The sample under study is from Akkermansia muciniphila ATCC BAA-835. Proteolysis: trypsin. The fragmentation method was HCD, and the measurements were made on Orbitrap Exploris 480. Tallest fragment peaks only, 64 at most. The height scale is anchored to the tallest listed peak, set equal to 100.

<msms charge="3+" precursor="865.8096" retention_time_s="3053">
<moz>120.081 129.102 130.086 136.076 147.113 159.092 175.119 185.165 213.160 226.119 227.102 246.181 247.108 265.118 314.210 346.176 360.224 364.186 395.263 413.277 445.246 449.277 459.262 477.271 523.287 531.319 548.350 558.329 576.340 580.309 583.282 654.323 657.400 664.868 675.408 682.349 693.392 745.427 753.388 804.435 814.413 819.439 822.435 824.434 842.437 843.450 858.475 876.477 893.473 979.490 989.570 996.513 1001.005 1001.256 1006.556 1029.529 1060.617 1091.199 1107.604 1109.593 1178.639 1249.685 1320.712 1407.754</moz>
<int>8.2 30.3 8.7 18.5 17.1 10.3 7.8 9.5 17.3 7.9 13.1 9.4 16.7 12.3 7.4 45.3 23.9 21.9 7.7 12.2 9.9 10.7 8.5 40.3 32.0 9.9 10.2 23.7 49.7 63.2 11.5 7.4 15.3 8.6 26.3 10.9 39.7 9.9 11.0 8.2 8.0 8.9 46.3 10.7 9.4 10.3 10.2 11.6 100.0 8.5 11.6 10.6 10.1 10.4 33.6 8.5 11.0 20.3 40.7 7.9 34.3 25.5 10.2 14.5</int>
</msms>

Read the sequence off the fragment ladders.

The precursor's neutral mass is 2594.407 Da, given m/z 865.8096 and charge 3+.

y series from the C-terminal end, starting value H2O + H+ (19.018):
y1 147.113: +128.095 = K
y2 246.181: +99.068 = V
y3 360.224: +114.043 = N
y4 523.287: +163.063 = Y
y5 580.309: +57.022 = G
y6 693.392: +113.083 = L/I
y7 822.435: +129.043 = E
y8 893.473: +71.038 = A
y9 1006.556: +113.083 = L/I
y10 1107.604: +101.048 = T
y11 1178.639: +71.035 = A
y12 1249.685: +71.046 = A
y13 1320.712: +71.027 = A
y14 1407.754: +87.042 = S
From the final y ion to the whole peptide (MH+): 1187.66 = unidentified residues

b ladder, starting at 1.007 for a proton, read from the N-terminus:
b2 265.118: +264.111 = a gap that may be T + Y (this step gives no order)
b3 364.186: +99.068 = V
b4 477.271: +113.085 = L/I
b5 576.340: +99.069 = V
b6 675.408: +99.068 = V
b ion 876.477: +201.069 = a gap that may be N + S (this step gives no order)
b ion 989.570: +113.093 = L/I

Between the cleavages of b 989.570 and y 1407.754, by the precursor mass: 199.10 = a gap that may be A + Q (this step gives no order)

That gives [264.111]VLVV[201.069]L[199.10]SAAATLAELGYNVK; these steps do not settle the rest. Mass does not tell L from I, so L stands for either.

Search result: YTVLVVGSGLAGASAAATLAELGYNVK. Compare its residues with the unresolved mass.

YT weighs 264.111, for the gap of 264.111.
GSG weighs 201.075, for the gap of 201.069.
AGA weighs 199.096, for the gap of 199.10.
Total: 2594.396 Da calculated, 2594.407 Da from the precursor.

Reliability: secure
Assignments: 129.102 [y1-H2O] | 130.086 [y1-NH3] | 136.076 [imm Y] | 147.113 [y1] | 185.165 [int. VL-CO] | 213.160 [int. VL] | 246.181 [y2] | 247.108 [b2-H2O] | 265.118 [b2] | 314.210 [int. TVL] | 346.176 [b3-H2O] | 360.224 [y3] | 364.186 [b3] | 413.277 [int. TVLV] | 449.277 [a4] | 459.262 [b4-H2O] | 477.271 [b4] | 523.287 [y4] | 558.329 [b5-H2O] | 576.340 [b5] | 580.309 [y5] | 657.400 [b6-H2O] | 675.408 [b6] | 693.392 [y6] | 822.435 [y7] | 858.475 [b9-H2O] | 876.477 [b9] | 893.473 [y8] | 989.570 [b10] | 1006.556 [y9] | 1107.604 [y10] | 1178.639 [y11] | 1249.685 [y12] | 1320.712 [y13] | 1407.754 [y14]